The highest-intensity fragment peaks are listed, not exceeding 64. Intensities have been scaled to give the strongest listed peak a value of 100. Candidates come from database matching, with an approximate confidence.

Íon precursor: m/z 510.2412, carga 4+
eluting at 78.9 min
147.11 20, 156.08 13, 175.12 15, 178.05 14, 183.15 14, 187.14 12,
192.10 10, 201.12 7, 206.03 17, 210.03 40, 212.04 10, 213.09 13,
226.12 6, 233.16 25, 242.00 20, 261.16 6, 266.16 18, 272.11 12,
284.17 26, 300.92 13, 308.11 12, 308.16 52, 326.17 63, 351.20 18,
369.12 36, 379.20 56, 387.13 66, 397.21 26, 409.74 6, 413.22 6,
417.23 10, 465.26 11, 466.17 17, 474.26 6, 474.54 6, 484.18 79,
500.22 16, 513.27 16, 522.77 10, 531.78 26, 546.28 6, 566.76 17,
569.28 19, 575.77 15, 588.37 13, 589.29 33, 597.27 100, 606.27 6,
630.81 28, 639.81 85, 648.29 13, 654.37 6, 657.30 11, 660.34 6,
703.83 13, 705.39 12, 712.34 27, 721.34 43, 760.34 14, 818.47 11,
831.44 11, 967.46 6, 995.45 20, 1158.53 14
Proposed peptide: C[+39.9949]KDPLYTDDEHRQIHK
Probability correct: 75%
Neutral mass: 2036.936 Da
Peak annotations:
147.11 20 <y1>, 156.08 13 <unassigned>, 175.12 15 <unassigned>, 178.05 14 <unassigned>, 183.15 14 <unassigned>, 187.14 12 <unassigned>,
192.10 10 <unassigned>, 201.12 7 <unassigned>, 206.03 17 <unassigned>, 210.03 40 <unassigned>, 212.04 10 <unassigned>, 213.09 13 <int. DP>,
226.12 6 <unassigned>, 233.16 25 <unassigned>, 242.00 20 <unassigned>, 261.16 6 <unassigned>, 266.16 18 <y2-H2O>, 272.11 12 <b2>,
284.17 26 <y2>, 300.92 13 <unassigned>, 308.11 12 <unassigned>, 308.16 52 <unassigned>, 326.17 63 <int. DPL>, 351.20 18 <unassigned>,
369.12 36 <b3-H2O>, 379.20 56 <unassigned>, 387.13 66 <b3>, 397.21 26 <unassigned>, 409.74 6 <y6++>, 413.22 6 <unassigned>,
417.23 10 <unassigned>, 465.26 11 <y7-H2O++>, 466.17 17 <b4-H2O>, 474.26 6 <y7++>, 474.54 6 <unassigned>, 484.18 79 <b4>,
500.22 16 <unassigned>, 513.27 16 <unassigned>, 522.77 10 <y8-H2O++>, 531.78 26 <y8++>, 546.28 6 <unassigned>, 566.76 17 <unassigned>,
569.28 19 <a5>, 575.77 15 <unassigned>, 588.37 13 <unassigned>, 589.29 33 <y9++>, 597.27 100 <b5>, 606.27 6 <unassigned>,
630.81 28 <y10-H2O++>, 639.81 85 <y10++>, 648.29 13 <unassigned>, 654.37 6 <unassigned>, 657.30 11 <unassigned>, 660.34 6 <unassigned>,
703.83 13 <unassigned>, 705.39 12 <unassigned>, 712.34 27 <y11-H2O++>, 721.34 43 <y11++>, 760.34 14 <b6>, 818.47 11 <y6>,
831.44 11 <unassigned>, 967.46 6 <unassigned>, 995.45 20 <unassigned>, 1158.53 14 <unassigned>

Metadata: The sample originates from Drosophila melanogaster. Recorded for this sample: material: whole larvae lysate; extract: anti-Myc immunoprecipitation. The peptides result from digestion with trypsin. Acquired on Q Exactive.